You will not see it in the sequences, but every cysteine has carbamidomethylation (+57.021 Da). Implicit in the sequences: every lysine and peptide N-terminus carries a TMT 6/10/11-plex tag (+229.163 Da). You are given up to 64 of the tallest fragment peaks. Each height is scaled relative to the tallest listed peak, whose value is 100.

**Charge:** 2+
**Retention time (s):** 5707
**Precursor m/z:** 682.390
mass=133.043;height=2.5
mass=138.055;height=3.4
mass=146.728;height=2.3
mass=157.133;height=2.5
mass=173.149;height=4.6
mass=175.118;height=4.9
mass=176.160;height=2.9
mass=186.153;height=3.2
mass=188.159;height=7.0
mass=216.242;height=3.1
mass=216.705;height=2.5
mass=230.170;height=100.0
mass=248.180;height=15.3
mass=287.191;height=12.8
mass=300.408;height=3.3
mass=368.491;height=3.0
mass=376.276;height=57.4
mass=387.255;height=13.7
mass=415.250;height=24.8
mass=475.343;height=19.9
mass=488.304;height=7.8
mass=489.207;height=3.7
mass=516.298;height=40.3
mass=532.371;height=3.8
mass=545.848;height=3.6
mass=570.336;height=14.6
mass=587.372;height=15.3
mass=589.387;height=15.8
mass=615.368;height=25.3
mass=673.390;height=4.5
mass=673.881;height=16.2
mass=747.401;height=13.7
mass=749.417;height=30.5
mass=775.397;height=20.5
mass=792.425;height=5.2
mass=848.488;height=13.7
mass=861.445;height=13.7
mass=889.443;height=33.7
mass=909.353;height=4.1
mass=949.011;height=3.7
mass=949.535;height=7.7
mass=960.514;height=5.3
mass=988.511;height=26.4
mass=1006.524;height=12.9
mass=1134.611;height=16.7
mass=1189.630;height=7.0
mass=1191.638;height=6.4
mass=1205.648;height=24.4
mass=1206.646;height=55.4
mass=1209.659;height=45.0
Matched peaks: 376.276 = y(1), 475.343 = y(2), 589.387 = y(3), 749.417 = y(4), 848.488 = y(5), 949.535 = y(6), 287.191 = b(1), 415.250 = b(2), 516.298 = b(3), 615.368 = b(4), 775.397 = b(5), 889.443 = b(6), 988.511 = b(7), 387.255 = a(2), 488.304 = a(3), 587.372 = a(4), 747.401 = a(5), 861.445 = a(6), 960.514 = a(7), 673.390 = parent-18^2+, 673.881 = parent-17^2+, 133.043 = imm. C(cam), 230.170 = cleaved tag
Rank 1: GQTVCNVK
Confidence: 0.99
Other possibilities: none
Share of listed intensity explained: 66%
Neutral mass: 1362.765 Da
Order not shown by the fragments: none

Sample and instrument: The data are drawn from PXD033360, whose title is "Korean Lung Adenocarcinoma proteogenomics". Taxon: Homo sapiens. Recorded for this sample: material: lung tissue; clinical group: never-smoker lung adenocarcinoma without EGFR or ALK alteration; extract: tryptic peptides, high-pH reversed-phase fraction, global proteome; fraction: 22. Digestion protease: trypsin. Instrument used: Q Exactive. Fragmentation used: HCD.